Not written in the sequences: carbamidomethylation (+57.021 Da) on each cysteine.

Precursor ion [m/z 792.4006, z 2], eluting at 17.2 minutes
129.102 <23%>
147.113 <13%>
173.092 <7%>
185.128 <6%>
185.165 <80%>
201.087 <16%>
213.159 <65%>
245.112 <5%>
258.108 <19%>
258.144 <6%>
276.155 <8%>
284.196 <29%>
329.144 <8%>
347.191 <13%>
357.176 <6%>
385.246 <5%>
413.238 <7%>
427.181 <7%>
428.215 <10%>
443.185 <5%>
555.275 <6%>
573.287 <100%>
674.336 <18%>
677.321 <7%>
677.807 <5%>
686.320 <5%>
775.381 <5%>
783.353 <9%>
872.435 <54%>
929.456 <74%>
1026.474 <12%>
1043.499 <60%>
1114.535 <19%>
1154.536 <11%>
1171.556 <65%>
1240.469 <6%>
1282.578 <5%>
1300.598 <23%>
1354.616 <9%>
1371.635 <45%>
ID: VIAEGANGPTTPEAEK - 0.99
Modified residues: none | Elemental formula: C67H110N18O26 | Precursor mass error: +1.8 ppm | Protein match: Glutamate dehydrogenase (GLUD2, A0A2B4RI81) | Neutral mass: 1582.787 Da | Residues the ladder does not order: V1-I2, P12-E13
Annotation: 573.287 -> y5, 185.165 -> a2, 929.456 -> y9, 213.159 -> b2, 1171.556 -> y12, 1043.499 -> y10, 872.435 -> y8, 1371.635 -> y14, 284.196 -> b3, 1300.598 -> y13, 129.102 -> y1-H2O, 258.108 -> int AEG, 1114.535 -> y11, 674.336 -> y6, 201.087 -> int AE, 147.113 -> y1, 347.191 -> y3, 1026.474 -> y10-NH3, 1154.536 -> y12-NH3, 1354.616 -> y14-NH3, 329.144 -> int AEGA, 276.155 -> y2, 427.181 -> int PEAE, 413.238 -> b4, 173.092 -> int AE-CO, 677.321 -> y14-H2O++, 258.144 -> y2-H2O, 555.275 -> y5-H2O, 357.176 -> int GPTT, 185.128 -> int IA, 1282.578 -> y13-H2O, 677.807 -> y14-NH3++, 385.246 -> a4, 775.381 -> y7, 686.320 -> y14++

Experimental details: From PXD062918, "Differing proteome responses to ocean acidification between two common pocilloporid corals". In terms of species, the sample is from Stylophora pistillata. Recorded for this sample: material: whole body tissue; treatment: seawater pCO2 ~940 ppm; time: 62 days; medium: seawater at 28 C; method: Q Exactive HF, label-free. Protease: trypsin. The method of fragmentation was HCD.